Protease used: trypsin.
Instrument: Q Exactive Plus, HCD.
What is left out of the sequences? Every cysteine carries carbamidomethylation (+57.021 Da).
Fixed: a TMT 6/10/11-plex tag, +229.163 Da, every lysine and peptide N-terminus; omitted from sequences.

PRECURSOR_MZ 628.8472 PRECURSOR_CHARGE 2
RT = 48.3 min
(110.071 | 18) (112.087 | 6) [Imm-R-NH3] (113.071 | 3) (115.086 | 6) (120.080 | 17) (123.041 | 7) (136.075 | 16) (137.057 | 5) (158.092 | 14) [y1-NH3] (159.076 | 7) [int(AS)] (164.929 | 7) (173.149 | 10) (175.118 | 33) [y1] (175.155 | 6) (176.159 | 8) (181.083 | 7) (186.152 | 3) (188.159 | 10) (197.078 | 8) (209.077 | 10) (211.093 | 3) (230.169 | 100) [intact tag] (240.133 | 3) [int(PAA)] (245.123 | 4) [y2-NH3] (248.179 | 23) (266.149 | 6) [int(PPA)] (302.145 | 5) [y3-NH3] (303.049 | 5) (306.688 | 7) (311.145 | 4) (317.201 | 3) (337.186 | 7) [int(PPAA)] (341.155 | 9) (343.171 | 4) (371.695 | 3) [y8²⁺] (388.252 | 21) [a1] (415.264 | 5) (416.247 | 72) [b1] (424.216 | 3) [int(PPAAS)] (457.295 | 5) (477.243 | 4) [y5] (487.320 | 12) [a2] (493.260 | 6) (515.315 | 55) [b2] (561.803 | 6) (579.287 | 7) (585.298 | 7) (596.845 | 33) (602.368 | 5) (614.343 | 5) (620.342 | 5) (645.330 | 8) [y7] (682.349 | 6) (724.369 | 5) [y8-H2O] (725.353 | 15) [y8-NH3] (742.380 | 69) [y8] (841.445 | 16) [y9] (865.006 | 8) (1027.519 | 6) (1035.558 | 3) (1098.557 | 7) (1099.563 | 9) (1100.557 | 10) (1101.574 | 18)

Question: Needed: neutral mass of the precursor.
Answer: From (m/z − 1.00728) × 2 we get 1255.680 Da.

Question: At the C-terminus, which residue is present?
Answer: R, arginine.

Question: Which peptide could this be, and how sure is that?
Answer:
  WVPPAASGSR (98%)

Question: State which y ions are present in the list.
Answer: y1, y5, y7, y8 and y9.